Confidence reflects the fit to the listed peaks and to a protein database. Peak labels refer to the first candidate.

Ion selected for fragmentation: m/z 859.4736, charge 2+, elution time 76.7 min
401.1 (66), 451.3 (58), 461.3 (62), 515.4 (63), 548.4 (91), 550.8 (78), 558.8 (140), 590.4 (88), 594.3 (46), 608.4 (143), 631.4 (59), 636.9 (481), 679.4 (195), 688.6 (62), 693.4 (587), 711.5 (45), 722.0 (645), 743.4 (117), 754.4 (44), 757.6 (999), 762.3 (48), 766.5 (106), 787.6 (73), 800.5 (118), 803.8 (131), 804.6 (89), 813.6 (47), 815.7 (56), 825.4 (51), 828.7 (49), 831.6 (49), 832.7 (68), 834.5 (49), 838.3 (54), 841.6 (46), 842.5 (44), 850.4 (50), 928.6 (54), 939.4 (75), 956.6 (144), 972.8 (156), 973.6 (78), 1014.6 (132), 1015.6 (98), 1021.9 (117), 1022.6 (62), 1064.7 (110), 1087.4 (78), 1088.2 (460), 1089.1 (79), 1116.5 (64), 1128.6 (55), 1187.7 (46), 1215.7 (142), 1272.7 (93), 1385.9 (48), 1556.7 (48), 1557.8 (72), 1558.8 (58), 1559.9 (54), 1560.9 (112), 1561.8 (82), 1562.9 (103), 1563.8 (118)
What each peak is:
- 762.3: y7
- 1128.6: y11
- 461.3: b1
- 590.4: b2
- 800.5: b4
- 956.6: b6
- 1116.5: b7
- 558.8: b7^2
- 1215.7: b8
- 608.4: b8^2
- 1272.7: b9
- 636.9: b9^2
- 1385.9: b10
- 693.4: b10^2
- 722.0: b11^2
- 757.6: b12^2
- 928.6: a6
- 1187.7: a8
Potential peptides: {"(tmtpro)-REPLGVC(cam)VGIGAW": "99%"}
Modifications: a TMTpro tag on the N-terminus and carbamidomethylation on C7 | Precursor mass error: +1.2 ppm | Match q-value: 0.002 | Organism: Homo sapiens | Measured neutral mass: 1716.933 Da

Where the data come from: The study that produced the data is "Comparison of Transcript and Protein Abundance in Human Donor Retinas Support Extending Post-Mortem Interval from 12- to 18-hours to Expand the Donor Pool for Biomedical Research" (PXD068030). Sample from Homo sapiens. The sample: material: retina (macular punch inferior to fovea); mixed in multiplex: post-mortem interval 12 h and 18 h, 7 donors; fraction: high pH fraction 27% acetonitrile. Digestion was done with trypsin. The peptide ions were fragmented by CID; the mass spectrometer was Orbitrap Eclipse. Fragment masses are of low resolution, good to about 0.5 m/z.